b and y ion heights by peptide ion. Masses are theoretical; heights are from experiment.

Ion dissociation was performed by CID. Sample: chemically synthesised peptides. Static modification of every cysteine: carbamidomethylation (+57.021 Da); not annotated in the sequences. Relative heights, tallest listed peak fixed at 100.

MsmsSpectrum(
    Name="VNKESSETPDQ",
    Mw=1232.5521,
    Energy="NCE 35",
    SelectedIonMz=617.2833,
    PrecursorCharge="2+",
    msms=[(214.119, 4, "b2"), (262.103, 2, "y2"), (323.164, 1, "b6 2+"), (342.214, 22, "b3"), (359.156, 90, "y3"), (438.209, 1, "b8 2+"), (460.204, 73, "y4"), (471.256, 15, "b4"), (486.735, 2, "b9 2+"), (544.249, 22, "b10 2+"), (558.288, 26, "b5"), (567.749, 22, "y10 2+"), (589.246, 9, "y5"), (645.320, 3, "b6"), (676.278, 13, "y6"), (763.310, 11, "y7"), (774.363, 65, "b7"), (875.411, 100, "b8"), (892.353, 15, "y8"), (972.463, 7, "b9"), (1020.448, 17, "y9"), (1087.490, 9, "b10"), (1134.491, 1, "y10")]
)

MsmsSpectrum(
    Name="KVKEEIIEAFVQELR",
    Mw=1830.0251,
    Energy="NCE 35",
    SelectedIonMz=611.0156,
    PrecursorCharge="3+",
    msms=[(175.119, 2, "y1"), (209.126, 1, "y3 2+"), (228.171, 2, "b2"), (243.158, 3, "b4 2+"), (273.156, 1, "y4 2+"), (288.203, 18, "y2"), (307.679, 1, "b5 2+"), (322.690, 8, "y5 2+"), (356.266, 3, "b3"), (364.221, 3, "b6 2+"), (396.224, 9, "y6 2+"), (417.246, 21, "y3"), (420.763, 13, "b7 2+"), (431.743, 6, "y7 2+"), (485.284, 17, "b8 2+"), (485.308, 17, "b4"), (496.264, 3, "y8 2+"), (520.803, 43, "b9 2+"), (545.304, 66, "y4"), (552.806, 4, "y9 2+"), (594.337, 51, "b10 2+"), (614.351, 2, "b5"), (644.373, 100, "y5"), (673.869, 2, "y11 2+"), (707.901, 20, "b12 2+"), (727.435, 15, "b6"), (738.391, 3, "y12 2+"), (772.422, 27, "b13 2+"), (791.441, 55, "y6"), (802.438, 5, "y13 2+"), (828.964, 24, "b14 2+"), (840.519, 15, "b7"), (851.972, 14, "y14 2+"), (862.478, 28, "y7"), (969.562, 10, "b8"), (991.521, 19, "y8"), (1040.599, 6, "b9"), (1104.605, 1, "y9"), (1187.667, 3, "b10"), (1286.735, 2, "b11")]
)

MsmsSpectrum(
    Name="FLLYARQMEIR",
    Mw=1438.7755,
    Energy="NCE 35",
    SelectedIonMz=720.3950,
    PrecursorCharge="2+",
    msms=[(261.160, 8, "b2"), (288.203, 64, "y2"), (374.244, 6, "b3"), (417.246, 8, "y3"), (452.245, 2, "y7 2+"), (512.276, 2, "b8 2+"), (537.307, 2, "b4"), (548.286, 4, "y4"), (590.319, 13, "y9 2+"), (608.344, 6, "b5"), (633.339, 4, "b10 2+"), (646.861, 6, "y10 2+"), (676.345, 33, "y5"), (764.445, 7, "b6"), (832.446, 2, "y6"), (892.504, 5, "b7"), (903.483, 2, "y7"), (1023.544, 7, "b8"), (1066.546, 1, "y8"), (1152.587, 100, "b9"), (1179.630, 1, "y9"), (1265.671, 15, "b10"), (1292.714, 1, "y10")]
)

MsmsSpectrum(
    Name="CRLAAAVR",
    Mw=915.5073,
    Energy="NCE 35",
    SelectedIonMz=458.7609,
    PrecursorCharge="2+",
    msms=[(175.119, 58, "y1"), (244.153, 9, "y5 2+"), (251.134, 2, "b4 2+"), (274.187, 6, "y2"), (286.652, 1, "b5 2+"), (317.139, 22, "b2"), (322.171, 5, "b6 2+"), (345.224, 14, "y3"), (371.705, 4, "b7 2+"), (378.746, 7, "y7 2+"), (416.262, 21, "y4"), (430.223, 12, "b3"), (487.299, 46, "y5"), (501.260, 6, "b4"), (572.297, 15, "b5"), (600.383, 83, "y6"), (643.334, 70, "b6"), (742.403, 100, "b7")]
)